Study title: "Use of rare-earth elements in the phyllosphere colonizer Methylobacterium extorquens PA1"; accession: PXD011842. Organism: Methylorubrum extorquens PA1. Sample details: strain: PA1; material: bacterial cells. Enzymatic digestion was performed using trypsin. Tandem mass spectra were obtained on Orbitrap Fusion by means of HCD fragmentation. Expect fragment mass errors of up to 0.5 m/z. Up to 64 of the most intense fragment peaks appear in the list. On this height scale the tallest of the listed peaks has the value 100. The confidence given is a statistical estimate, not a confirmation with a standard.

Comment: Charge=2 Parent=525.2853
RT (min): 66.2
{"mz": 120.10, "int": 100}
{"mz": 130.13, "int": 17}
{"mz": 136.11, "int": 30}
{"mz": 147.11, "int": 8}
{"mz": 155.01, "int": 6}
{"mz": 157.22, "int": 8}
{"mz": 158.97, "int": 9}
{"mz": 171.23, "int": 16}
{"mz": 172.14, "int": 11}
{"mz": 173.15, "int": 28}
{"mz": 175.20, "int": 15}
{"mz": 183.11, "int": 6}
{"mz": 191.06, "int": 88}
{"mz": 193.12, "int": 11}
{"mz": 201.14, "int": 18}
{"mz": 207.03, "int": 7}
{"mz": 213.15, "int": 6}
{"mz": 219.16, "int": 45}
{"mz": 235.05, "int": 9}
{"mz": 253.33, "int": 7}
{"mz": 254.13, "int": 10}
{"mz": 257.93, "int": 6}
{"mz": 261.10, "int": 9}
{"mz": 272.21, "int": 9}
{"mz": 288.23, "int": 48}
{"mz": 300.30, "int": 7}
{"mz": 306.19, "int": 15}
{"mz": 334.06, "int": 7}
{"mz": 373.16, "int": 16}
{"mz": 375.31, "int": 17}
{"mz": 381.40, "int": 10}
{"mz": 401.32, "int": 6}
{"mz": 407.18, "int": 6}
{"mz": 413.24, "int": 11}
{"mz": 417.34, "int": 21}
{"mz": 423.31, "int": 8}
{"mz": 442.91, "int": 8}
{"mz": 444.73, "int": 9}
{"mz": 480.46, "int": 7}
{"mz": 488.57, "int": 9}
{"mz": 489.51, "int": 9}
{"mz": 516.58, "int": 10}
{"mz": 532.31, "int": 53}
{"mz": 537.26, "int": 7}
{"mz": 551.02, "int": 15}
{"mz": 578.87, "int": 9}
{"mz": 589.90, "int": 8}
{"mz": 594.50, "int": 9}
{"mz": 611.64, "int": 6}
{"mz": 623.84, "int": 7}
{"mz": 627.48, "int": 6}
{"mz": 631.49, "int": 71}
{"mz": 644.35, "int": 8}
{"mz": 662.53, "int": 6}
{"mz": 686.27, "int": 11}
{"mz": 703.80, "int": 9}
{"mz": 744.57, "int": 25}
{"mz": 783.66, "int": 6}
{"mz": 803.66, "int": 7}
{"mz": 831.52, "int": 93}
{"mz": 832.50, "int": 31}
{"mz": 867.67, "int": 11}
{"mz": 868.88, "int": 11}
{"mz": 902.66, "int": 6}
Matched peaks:
  175.20 y1 +R
  288.23 y2 +L
  417.34 y3 +E
  532.31 y4 +D
  631.49 y5 +V
  744.57 y6 +L
  831.52 y7 +S
  902.66 y8 +A
  219.16 b2 +FA
  306.19 b3 +S
  157.22 y1-H2O
  201.14 b2-H2O
  401.32 b4-H2O
  191.06 a2
  516.58 precursor-H2O²⁺
  832.50 y7 13C
Match: FASLVDELR (prob. 0.99)
PTMs: none
Formula: C47H76N12O15
Mass error: +0.7 ppm
Bond coverage: 8 of 8
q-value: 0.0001
Precursor neutral mass: 1048.556 Da